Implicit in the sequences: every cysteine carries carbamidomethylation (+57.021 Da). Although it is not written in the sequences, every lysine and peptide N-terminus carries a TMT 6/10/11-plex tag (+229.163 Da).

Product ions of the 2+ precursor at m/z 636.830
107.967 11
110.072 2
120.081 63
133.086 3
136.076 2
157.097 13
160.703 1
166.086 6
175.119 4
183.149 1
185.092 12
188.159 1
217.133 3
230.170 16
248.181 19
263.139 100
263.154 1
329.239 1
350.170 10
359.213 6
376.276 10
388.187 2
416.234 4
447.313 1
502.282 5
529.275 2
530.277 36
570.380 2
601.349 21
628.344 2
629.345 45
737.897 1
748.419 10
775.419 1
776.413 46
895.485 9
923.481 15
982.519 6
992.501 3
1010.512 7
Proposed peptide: EGNVFFSPF - probable, 90%
Elemental formula: C59[13C]4H86N11[15N]O16
Calculated mass: 1271.6389 Da
Explained intensity: 86%
Backbone bonds with an ion: 8 of 8
Source protein: Serpin (J9PCS4)
Protein positions: 102-110
Cleavage: one end was not made by the enzyme
Order not shown by the fragments: none
Matched peaks:
immonium F 120.081
internal SP-CO 157.097
y1 166.086
internal SP 185.092
tag ion 230.170
y2 263.139
y3 350.170
b1 359.213
b2 416.234
a3 502.282
b3 530.277
a4 601.349
b4 629.345
a5 748.419
b5 776.413
a6 895.485
b6 923.481
a7 982.519
b7-H2O 992.501
b7 1010.512

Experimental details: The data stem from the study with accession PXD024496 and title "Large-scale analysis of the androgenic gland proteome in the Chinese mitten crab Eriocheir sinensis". The sample was prepared from Eriocheir sinensis. The proteins were cleaved with trypsin. Spectra from Q Exactive HF, fragmentation method HCD.